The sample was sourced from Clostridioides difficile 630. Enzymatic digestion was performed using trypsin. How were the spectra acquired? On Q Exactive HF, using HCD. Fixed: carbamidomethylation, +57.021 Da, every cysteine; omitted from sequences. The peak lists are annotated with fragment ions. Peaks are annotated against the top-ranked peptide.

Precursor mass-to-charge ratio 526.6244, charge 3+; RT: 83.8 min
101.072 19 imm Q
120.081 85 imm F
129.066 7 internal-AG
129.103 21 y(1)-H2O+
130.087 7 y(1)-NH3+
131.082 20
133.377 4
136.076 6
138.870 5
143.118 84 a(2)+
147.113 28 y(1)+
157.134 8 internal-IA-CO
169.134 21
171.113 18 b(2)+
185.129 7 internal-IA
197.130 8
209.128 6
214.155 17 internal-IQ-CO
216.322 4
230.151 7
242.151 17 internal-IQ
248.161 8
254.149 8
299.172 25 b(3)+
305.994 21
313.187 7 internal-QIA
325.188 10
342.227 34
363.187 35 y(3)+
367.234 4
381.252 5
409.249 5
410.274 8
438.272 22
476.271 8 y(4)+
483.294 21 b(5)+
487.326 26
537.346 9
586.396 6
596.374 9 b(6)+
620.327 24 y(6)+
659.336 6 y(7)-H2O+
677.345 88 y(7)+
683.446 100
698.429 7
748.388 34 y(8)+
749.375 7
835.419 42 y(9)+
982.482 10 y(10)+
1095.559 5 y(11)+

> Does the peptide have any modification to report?
No modification to report.

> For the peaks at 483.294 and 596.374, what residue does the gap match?
Delta = 113.080; match: leucine or isoleucine (L/I) (residue mass 113.084).

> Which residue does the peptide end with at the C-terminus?
That is lysine (K).

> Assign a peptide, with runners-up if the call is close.
GIQIALFSAGGSISEK
How sure: 99%

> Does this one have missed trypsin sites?
Missed sites: 0.